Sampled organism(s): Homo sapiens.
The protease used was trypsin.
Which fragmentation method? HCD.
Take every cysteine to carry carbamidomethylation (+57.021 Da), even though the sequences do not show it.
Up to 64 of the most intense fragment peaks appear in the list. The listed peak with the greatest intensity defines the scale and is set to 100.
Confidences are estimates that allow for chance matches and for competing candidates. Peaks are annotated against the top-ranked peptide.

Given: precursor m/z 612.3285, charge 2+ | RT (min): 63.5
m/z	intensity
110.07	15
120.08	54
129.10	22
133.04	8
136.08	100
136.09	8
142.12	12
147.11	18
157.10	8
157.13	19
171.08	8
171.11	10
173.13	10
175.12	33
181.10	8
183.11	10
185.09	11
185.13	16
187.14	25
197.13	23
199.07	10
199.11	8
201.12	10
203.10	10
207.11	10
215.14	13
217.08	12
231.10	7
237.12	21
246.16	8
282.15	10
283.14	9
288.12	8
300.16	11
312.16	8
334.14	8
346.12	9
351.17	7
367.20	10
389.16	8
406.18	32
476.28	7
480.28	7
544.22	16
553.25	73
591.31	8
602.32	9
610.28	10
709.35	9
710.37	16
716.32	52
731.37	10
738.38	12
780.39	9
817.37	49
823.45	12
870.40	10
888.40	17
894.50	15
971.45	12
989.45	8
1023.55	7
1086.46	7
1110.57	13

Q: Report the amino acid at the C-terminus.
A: Lysine (K).

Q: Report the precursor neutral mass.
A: Mass (neutral) 1222.642 Da, computed as (m/z − 1.00728) × 2.

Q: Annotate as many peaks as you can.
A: y1 +K (147.11), y3 +GY (367.20), y4 +L (480.28), y6 +TE (710.37), y7 +L (823.45), y8 +A (894.50), y9 +E (1023.55), y10 +S (1110.57), b2 +LS (201.12), y1-H2O (129.10), y5-H2O (591.31), b2-H2O (183.11), b3-H2O (312.16), a2 (173.13), int(ELG-H2O) (282.15), int(SEA) (288.12), int(ELG) (300.16), immonium Y (136.08)

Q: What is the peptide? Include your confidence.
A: LSEALTELGYK
Confidence in the match: almost certain

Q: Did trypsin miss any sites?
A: No site was missed.

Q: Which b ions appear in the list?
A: b2.